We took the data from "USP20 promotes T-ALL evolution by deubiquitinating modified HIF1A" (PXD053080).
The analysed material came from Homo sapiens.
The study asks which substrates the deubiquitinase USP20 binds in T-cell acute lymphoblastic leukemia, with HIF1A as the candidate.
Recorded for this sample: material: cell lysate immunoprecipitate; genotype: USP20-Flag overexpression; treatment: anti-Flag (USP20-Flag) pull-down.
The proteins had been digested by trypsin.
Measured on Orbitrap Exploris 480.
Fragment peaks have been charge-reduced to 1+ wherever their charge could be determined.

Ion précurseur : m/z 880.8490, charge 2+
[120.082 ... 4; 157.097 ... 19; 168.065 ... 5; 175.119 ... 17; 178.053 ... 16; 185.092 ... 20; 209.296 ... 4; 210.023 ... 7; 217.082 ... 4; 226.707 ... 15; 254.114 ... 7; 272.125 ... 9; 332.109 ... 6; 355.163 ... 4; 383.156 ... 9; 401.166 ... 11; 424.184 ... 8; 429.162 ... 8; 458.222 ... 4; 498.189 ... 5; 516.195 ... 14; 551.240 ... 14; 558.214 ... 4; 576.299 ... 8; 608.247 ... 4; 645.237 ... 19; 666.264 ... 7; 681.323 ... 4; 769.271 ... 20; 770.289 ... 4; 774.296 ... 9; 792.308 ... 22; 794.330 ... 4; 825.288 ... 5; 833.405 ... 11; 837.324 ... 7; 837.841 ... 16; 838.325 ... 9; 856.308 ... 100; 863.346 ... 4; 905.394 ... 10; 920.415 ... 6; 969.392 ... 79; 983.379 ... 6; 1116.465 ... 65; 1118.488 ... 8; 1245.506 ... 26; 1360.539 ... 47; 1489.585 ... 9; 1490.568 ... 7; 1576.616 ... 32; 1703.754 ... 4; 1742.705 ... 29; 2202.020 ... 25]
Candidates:
1. SPSEDEFLSCDSSSDR, probability 0.99
PTMs: none
Formula: C69H105N19O33S
Share of listed intensity explained: 73%
Backbone bonds with an ion: 12 of 15
Organism: Homo sapiens
Assignments:
175.119 → y_1
551.240 → y_5
666.264 → y_6
769.271 → y_7
856.308 → y_8
969.392 → y_9
1116.465 → y_10
1245.506 → y_11
1360.539 → y_12
1489.585 → y_13
1576.616 → y_14
837.324 → y_15++
185.092 → b_2
272.125 → b_3
401.166 → b_4
516.195 → b_5
645.237 → b_6
792.308 → b_7
905.394 → b_8
254.114 → b_3-H2O
383.156 → b_4-H2O
498.189 → b_5-H2O
774.296 → b_7-H2O
157.097 → a_2
217.082 → internal-SE
332.109 → internal-SED
429.162 → internal-PSED
120.082 → immonium F